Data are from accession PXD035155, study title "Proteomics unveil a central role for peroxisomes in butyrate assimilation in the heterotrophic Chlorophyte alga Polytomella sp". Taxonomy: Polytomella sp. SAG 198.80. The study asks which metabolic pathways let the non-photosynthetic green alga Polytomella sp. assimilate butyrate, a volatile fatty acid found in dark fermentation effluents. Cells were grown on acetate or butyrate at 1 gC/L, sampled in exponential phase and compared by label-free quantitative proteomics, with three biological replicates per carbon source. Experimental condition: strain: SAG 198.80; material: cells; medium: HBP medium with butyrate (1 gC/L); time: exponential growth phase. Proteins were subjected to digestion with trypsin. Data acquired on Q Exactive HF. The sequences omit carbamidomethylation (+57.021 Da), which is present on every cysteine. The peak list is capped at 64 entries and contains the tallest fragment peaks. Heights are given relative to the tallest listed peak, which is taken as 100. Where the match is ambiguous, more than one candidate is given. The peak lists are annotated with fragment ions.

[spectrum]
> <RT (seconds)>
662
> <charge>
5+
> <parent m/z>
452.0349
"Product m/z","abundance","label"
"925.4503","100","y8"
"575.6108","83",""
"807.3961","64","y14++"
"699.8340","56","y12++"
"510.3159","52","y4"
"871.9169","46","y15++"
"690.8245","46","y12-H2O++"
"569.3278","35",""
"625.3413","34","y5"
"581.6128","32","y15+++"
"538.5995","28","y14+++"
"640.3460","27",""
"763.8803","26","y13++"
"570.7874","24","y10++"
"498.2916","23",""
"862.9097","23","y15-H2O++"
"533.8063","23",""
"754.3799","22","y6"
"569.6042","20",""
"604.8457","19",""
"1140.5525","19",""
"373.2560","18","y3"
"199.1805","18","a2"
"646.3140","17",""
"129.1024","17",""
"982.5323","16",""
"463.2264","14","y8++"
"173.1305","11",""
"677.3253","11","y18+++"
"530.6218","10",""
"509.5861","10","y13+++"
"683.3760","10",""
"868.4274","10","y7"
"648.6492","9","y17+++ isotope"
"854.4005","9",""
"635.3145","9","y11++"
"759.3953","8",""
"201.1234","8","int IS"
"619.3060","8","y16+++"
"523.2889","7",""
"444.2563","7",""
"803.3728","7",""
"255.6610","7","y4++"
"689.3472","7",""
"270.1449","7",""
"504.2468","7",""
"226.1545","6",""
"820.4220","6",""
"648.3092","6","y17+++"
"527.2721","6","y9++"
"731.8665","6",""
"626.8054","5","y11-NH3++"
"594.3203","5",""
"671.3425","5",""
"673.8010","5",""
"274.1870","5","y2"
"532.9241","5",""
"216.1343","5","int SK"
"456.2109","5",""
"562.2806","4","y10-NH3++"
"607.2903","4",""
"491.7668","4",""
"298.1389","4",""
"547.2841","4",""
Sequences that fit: {"IISSIESKEESKGNEDHVVR": "confident"}
Mods: none; Molecular formula: C94H158N28O36; Theoretical neutral mass: 2255.1394 Da; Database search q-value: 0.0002; Protein: 14-3-3 domain-containing protein (PPAR00522_LOCUS3004, A0A7S0YEX3); Residues: 67-86; Neutral mass: 2255.138 Da